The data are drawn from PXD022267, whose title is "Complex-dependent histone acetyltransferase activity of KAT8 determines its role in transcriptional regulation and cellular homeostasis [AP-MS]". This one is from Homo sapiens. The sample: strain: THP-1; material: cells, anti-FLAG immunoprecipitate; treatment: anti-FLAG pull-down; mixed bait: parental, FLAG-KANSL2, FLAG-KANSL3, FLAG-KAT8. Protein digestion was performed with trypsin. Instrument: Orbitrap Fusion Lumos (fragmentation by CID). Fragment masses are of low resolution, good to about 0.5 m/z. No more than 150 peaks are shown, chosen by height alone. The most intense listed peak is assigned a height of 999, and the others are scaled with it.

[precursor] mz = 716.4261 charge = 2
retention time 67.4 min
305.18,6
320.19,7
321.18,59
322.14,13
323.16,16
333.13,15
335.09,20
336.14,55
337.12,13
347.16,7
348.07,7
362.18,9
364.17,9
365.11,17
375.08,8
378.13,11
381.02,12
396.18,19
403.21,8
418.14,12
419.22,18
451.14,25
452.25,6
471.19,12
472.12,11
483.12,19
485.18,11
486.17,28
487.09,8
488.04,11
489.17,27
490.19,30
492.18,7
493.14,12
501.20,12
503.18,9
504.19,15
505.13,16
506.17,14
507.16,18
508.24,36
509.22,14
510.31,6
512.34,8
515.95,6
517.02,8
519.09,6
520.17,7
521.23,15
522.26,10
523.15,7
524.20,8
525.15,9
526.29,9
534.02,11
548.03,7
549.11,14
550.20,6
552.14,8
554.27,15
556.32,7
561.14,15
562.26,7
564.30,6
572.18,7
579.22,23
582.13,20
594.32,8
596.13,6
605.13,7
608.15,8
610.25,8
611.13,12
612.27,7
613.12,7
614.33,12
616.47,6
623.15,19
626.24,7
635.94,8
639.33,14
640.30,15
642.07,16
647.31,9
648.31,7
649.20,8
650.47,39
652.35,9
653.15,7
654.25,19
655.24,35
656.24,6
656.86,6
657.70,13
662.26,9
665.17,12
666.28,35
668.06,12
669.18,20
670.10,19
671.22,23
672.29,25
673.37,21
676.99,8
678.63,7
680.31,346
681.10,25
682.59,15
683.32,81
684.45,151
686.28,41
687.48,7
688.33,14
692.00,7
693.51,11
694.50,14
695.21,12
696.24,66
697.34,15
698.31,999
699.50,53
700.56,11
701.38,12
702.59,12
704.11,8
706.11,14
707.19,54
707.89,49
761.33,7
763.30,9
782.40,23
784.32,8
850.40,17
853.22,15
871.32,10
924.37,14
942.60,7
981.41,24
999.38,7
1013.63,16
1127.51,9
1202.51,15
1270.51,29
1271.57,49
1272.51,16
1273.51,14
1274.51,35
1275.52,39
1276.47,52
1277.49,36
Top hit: (+304.21)-NYSIAQK(+304.21)
Estimated confidence: 90%
Mods: a TMTpro tag on the N-terminus and a TMTpro tag on K7
Formula: C52[13C]14H108N12[15N]4O18
Calculated mass: 1430.8379 Da
Explained intensity: 5%
Bond coverage: 5 of 6
Protein's organism: Homo sapiens
Order not fixed by the main ion series: N1-Y2
Fragment ions:
451.14  y1
452.25  y1 isotope
579.22  y2
582.13  b2
650.47  y3
669.18  b3
782.40  b4
981.41  b6